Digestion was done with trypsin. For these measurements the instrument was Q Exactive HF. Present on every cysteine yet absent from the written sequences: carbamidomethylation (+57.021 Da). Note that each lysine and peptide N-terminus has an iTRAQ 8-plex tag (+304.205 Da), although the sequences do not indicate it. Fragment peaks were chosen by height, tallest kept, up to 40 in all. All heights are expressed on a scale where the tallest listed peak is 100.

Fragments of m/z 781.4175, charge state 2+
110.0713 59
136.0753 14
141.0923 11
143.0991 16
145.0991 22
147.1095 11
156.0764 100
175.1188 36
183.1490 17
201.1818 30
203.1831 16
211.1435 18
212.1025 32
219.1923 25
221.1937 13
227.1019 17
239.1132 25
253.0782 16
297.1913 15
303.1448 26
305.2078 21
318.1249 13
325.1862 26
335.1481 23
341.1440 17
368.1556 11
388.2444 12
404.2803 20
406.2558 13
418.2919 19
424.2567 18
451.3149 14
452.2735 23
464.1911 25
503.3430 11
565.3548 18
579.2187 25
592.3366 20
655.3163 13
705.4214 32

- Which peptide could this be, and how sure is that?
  {"TWLPAGDTLFH": "almost certain"}

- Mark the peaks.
  156.08,y1
110.07,imm(H)
705.42,b3
303.14,y2
592.34,b2
341.14,int PAGD
406.26,b1

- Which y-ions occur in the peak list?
  y1 and y2.

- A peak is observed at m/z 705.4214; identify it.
  At m/z 705.4214: b3, corresponding to the first 3 residues (TWL), charge 1+.